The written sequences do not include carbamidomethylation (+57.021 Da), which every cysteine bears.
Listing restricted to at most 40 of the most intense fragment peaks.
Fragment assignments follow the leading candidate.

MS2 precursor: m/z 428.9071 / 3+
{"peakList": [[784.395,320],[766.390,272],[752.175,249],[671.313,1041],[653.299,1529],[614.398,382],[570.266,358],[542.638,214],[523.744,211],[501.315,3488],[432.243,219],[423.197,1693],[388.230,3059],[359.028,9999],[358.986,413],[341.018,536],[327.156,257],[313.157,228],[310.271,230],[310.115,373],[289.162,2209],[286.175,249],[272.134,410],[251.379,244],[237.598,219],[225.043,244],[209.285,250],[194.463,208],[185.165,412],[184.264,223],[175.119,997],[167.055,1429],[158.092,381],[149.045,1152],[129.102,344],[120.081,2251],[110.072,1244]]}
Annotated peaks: 110.07 (imm. H), 120.08 (imm. F), 158.09 (y(1)-NH3), 175.12 (y(1)), 272.13 (y(3)-NH3), 289.16 (y(3)), 310.12 (b(3)), 327.16 (b(6)-H2O++), 388.23 (y(4)), 423.20 (b(4)), 501.32 (y(5)), 570.27 (b(5)), 614.40 (y(6)), 653.30 (b(6)-H2O), 671.31 (b(6)), 766.39 (b(7)-H2O), 784.40 (b(7))
Interpretation: HGDIFTILVGGR (confidence 0.99)
Precursor error: +0.7 ppm
Explained intensity: 54%
Bonds covered: 8 of 11
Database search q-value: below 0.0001
From protein: Prostacyclin synthase (PTGIS, Q16647)
Location: 61-72
Organism: Homo sapiens

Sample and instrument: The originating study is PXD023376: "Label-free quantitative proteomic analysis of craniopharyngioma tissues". The sample analysed here came from Homo sapiens. Sample conditions: material: tumor tissue; clinical group: papillary craniopharyngioma. The digesting enzyme was trypsin. Data were collected with HCD fragmentation on Q Exactive Plus.